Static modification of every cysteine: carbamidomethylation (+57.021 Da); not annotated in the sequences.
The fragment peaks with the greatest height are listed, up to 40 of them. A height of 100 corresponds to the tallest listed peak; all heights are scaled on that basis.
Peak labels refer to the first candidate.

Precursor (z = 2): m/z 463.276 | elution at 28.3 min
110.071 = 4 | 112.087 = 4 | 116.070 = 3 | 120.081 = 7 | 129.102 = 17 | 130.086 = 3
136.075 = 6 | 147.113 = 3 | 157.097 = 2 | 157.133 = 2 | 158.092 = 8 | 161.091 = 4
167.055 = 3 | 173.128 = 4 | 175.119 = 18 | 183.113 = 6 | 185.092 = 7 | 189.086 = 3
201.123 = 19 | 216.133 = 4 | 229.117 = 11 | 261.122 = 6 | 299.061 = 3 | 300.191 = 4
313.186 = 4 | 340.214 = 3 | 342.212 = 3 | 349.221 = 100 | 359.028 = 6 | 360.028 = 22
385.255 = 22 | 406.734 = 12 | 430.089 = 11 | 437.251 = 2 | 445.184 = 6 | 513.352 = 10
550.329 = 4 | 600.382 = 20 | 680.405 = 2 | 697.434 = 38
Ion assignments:
y1: 175.119
y3: 385.255
y4: 513.352
y5: 600.382
y6: 697.434
y6^2+: 349.221
y7^2+: 406.734
b2: 229.117
y1-17: 158.092
y6-17: 680.405
y6-18^2+: 340.214
a2: 201.123
PS-28 internal: 157.097
PS internal: 185.092
SK internal: 216.133
PSK internal: 313.186
immonium R-17: 112.087
Candidates, best first:
#1 LDPSKPLR (99%)
Chemical formula: C41H72N12O12; Calculated monoisotopic mass: 924.5393 Da; Explained intensity: 69%; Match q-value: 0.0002; Observed mass: 924.537 Da

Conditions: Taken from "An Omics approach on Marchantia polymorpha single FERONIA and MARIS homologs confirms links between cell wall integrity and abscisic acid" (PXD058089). The specimen is from Marchantia polymorpha. Sample conditions: run type: fraction series; material: thallus with rhizoids; pooled conditions: Tak-1, Tak-2, Mpfer-1, Mpmri-1; extract: strong cation exchange fractionation; fraction: SCX fraction 8. The digesting enzyme was trypsin. For these measurements the instrument was Q Exactive Plus and fragmentation was done by HCD.